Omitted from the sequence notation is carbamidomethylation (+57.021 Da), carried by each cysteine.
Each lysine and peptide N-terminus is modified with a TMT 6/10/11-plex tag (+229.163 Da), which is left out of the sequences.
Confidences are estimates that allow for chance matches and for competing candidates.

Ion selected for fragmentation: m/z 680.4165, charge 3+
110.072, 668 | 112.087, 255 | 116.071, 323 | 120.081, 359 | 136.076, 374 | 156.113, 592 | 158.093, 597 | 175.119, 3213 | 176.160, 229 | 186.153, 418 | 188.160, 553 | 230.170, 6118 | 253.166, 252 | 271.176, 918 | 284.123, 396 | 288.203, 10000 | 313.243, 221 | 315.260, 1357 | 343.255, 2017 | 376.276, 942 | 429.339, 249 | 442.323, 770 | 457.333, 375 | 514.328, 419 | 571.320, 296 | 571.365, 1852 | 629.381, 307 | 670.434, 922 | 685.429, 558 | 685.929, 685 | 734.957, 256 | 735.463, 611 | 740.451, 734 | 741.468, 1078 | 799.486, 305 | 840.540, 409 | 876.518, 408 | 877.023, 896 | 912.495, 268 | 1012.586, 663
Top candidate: IVEVAVGDKVPADIR
ID confidence: 70%
Close rivals: IVEVAVGDKVPADLR 25%
Fragment annotation (top candidate):
110.072, 668 = n/a | 112.087, 255 = imm R-NH3 | 116.071, 323 = n/a | 120.081, 359 = n/a | 136.076, 374 = n/a | 156.113, 592 = n/a | 158.093, 597 = y1-NH3 | 175.119, 3213 = y1 | 176.160, 229 = n/a | 186.153, 418 = n/a | 188.160, 553 = n/a | 230.170, 6118 = tag ion | 253.166, 252 = n/a | 271.176, 918 = y2-NH3 | 284.123, 396 = int. PAD | 288.203, 10000 = y2 | 313.243, 221 = n/a | 315.260, 1357 = a1 | 343.255, 2017 = b1 | 376.276, 942 = n/a | 429.339, 249 = int. KV-CO | 442.323, 770 = b2 | 457.333, 375 = int. KV | 514.328, 419 = y7++ | 571.320, 296 = y5 | 571.365, 1852 = b3 | 629.381, 307 = int. VGDK | 670.434, 922 = b4 | 685.429, 558 = b9++ | 685.929, 685 = b9++ iso1 | 734.957, 256 = b10++ | 735.463, 611 = n/a | 740.451, 734 = n/a | 741.468, 1078 = b5 | 799.486, 305 = n/a | 840.540, 409 = b6 | 876.518, 408 = b13++ | 877.023, 896 = n/a | 912.495, 268 = n/a | 1012.586, 663 = b8

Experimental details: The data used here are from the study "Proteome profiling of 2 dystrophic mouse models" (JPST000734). The sample originates from Mus musculus. Experimental condition: strain: C57BL/6 background; material: tibialis anterior muscle; health: mixed: healthy and Duchenne muscular dystrophy models; time: 80 weeks of age; multiplexed genotypes: wild type, mdx, mdx52 (3 mice each); fraction: IEF fraction 48. The sample was digested using trypsin. Fragmentation: HCD; instrument: Q Exactive.